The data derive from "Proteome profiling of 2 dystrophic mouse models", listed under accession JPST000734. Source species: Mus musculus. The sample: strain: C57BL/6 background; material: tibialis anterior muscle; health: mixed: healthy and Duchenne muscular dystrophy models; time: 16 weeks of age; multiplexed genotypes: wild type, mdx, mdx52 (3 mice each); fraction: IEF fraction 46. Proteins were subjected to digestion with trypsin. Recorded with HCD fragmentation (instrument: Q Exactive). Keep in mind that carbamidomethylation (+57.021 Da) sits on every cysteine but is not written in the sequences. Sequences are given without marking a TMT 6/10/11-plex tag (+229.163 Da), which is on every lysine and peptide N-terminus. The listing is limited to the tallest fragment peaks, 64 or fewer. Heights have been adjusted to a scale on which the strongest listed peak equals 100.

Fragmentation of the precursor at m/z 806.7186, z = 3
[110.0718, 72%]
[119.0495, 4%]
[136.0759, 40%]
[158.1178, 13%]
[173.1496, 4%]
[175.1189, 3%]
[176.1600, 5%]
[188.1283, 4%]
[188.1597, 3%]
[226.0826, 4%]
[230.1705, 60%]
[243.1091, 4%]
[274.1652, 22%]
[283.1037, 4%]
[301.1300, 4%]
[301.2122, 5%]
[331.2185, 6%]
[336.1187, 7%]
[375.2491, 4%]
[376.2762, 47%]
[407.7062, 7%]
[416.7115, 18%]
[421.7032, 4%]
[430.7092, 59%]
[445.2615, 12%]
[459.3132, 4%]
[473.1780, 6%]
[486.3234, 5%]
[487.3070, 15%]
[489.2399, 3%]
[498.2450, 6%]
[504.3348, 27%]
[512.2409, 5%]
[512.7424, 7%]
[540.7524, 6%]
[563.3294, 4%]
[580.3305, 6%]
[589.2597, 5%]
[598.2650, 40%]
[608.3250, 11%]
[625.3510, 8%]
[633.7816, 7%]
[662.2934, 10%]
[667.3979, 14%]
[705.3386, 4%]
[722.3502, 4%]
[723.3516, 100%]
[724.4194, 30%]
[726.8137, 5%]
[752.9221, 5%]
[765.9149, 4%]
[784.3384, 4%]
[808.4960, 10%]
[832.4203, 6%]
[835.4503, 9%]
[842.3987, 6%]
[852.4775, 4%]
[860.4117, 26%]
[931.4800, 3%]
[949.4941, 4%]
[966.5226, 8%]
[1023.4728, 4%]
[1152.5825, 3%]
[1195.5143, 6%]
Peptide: TNYDHYGDAGENQGYQK
Estimated confidence: 0.99
Monoisotopic mass: 2417.1290 Da
Explained intensity: 82%
Bonds covered: 16 of 16
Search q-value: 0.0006
Protein: DnaJ homolog subfamily C member 16 (Dnajc16, Q80TN4)
Taxon: Mus musculus
Observed mass: 2417.134 Da
Ion assignments: 723.35 -> b4; 110.07 -> immonium H; 230.17 -> cleaved tag; 430.71 -> b5^2+; 376.28 -> y1; 136.08 -> immonium Y; 598.27 -> b8^2+; 724.42 -> y4; 504.33 -> y2; 860.41 -> b5; 487.31 -> y2-17; 667.40 -> y3; 445.26 -> b2; 608.33 -> b3; 662.29 -> b10^2+; 835.45 -> y5-17; 966.52 -> y6; 633.78 -> b9^2+; 512.74 -> b6^2+ isotope; 336.12 -> internal YGD; 331.22 -> b1; 580.33 -> a3; 832.42 -> a5; 540.75 -> b7^2+; 842.40 -> b5-18; 1195.51 -> b8; 473.18 -> internal DHYG; 589.26 -> b8-18^2+; 726.81 -> b11^2+; 512.24 -> b6^2+; 486.32 -> y2-18; 852.48 -> y5; 243.11 -> internal NQ; 421.70 -> b5-18^2+; 1023.47 -> b6; 949.49 -> y6-17; 301.13 -> internal HY; 705.34 -> b4-18; 1152.58 -> y8